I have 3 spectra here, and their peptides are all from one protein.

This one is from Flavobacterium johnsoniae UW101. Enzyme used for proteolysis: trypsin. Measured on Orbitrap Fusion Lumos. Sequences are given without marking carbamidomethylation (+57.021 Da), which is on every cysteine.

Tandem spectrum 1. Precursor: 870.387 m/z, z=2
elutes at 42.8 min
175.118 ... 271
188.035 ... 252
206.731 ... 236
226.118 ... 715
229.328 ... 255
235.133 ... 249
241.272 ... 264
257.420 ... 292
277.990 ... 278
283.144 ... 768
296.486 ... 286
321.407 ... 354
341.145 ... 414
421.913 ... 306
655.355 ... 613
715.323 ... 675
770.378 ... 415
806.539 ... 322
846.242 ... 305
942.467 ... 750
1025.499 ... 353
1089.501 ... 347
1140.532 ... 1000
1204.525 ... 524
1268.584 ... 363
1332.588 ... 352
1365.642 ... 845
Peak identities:
- y1, 175.118
- y5, 655.355
- y6, 770.378
- y8, 942.467
- y9, 1089.501
- y10, 1204.525
- y11, 1332.588
- y12^2, 715.323
- y9-CH4SO, 1025.499
- y10-CH4SO, 1140.532
- y11-CH4SO, 1268.584
- y12-CH4SO, 1365.642
- a2, 283.144
- int. PQD, 341.145
Assignment: YFPQDM[Oxidation]ATDYIGFR
Assignment confidence: 99%

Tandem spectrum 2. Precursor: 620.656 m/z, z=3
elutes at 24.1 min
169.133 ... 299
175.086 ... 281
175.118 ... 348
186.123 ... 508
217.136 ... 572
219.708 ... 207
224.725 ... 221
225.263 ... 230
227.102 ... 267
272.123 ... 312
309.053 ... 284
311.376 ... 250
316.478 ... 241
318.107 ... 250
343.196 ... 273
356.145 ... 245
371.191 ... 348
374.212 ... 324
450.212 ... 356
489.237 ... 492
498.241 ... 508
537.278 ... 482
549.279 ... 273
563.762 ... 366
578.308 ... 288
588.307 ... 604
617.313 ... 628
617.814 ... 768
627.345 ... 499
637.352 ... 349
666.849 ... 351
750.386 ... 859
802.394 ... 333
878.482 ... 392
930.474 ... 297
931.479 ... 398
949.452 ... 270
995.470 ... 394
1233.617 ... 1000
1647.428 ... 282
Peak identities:
- y1, 175.118
- y3, 374.212
- y4, 537.278
- y6, 750.386
- y7, 878.482
- y10, 1233.617
- y10^2, 617.313
- y11^2, 666.849
- b7, 627.345
- int. DGV, 272.123
- int. PEE, 356.145
- int. DGVV, 371.191
- y10^2 M+1, 617.814
Assignment: AGKDGVVPEEKNVYAQR
Assignment confidence: 99%

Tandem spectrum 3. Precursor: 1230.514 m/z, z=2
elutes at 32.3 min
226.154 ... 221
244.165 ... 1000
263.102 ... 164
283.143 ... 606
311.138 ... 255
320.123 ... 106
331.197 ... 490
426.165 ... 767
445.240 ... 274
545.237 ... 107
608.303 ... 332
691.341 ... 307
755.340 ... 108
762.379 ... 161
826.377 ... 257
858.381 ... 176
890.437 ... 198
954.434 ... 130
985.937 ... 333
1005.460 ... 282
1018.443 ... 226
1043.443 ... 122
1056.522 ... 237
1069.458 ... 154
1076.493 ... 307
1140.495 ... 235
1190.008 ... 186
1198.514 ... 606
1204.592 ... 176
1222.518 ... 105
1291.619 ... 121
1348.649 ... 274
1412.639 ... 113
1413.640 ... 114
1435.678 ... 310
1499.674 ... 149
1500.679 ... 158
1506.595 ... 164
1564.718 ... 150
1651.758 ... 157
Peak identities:
- y2, 244.165
- y3, 331.197
- y4, 445.240
- y5, 608.303
- y6, 755.340
- y7, 826.377
- y8, 954.434
- y9, 1069.458
- y10, 1140.495
- y13, 1412.639
- y14, 1499.674
- y16^2, 858.381
- b2, 311.138
- b3, 426.165
- b14, 1506.595
- y2-H2O, 226.154
- y6-CH4SO, 691.341
- y7-CH4SO, 762.379
- y8-CH4SO, 890.437
- y9-CH4SO, 1005.460
- y10-CH4SO, 1076.493
- y11-CH4SO, 1204.592
- y12-CH4SO, 1291.619
- y13-CH4SO, 1348.649
- y14-CH4SO, 1435.678
- y15-CH4SO, 1564.718
- y16-CH4SO, 1651.758
- a2, 283.143
- prec-CH4SO^2, 1198.514
- int. FD, 263.102
- int. DFG, 320.123
- y13 M+1, 1413.640
- y14 M+1, 1500.679
Assignment: YFDFGDSESGSKADQAM[Oxidation]YNSPK
Assignment confidence: 99%

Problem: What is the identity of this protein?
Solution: GldJ (gldJ, A5FJM9).

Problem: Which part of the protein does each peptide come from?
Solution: AGKDGVVPEEKNVYAQR (241-257), YFDFGDSESGSKADQAMYNSPK (458-479), YFPQDMATDYIGFR (530-543).

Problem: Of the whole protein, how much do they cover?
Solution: Together they cover 53 out of 561 residues (9%).